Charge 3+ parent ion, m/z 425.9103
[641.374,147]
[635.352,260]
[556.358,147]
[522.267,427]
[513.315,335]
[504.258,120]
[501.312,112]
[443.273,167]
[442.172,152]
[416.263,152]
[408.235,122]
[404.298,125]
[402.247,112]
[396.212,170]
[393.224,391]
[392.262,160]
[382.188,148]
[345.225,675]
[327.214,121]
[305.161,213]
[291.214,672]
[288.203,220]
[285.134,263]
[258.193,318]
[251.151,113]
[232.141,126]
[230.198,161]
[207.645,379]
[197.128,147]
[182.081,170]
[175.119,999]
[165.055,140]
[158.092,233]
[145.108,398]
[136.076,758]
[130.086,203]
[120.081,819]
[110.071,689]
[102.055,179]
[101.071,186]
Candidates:
  (itraq4)-LSPAQLEAFR	99%
Calculated monoisotopic mass: 1274.7105 Da
Share of listed intensity explained: 52%
Backbone bonds with an ion: 7 of 9
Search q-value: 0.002
Precursor neutral mass: 1274.709 Da
Order not shown by the fragments: P3-A4, A8-F9
Assignments: 101.071 imm. Q, 102.055 imm. E, 120.081 imm. F, 145.108 cleaved tag, 158.092 y1-NH3, 175.119 y1, 230.198 a1, 258.193 b1, 305.161 y2-NH3, 327.214 b2-H2O, 345.225 b2, 393.224 y3, 504.258 y4-H2O, 513.315 b4, 522.267 y4, 635.352 y5, 641.374 b5

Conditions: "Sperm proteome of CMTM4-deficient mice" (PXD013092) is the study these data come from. The sample analysed here came from Mus musculus. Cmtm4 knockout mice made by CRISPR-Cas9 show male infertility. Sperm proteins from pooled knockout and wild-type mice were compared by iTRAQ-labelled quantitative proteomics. Conditions of this sample: material: sperm; itraq mix: Cmtm4 knockout and wild type. Enzymatic digestion was performed using trypsin. Mass spectrometer used: Q Exactive.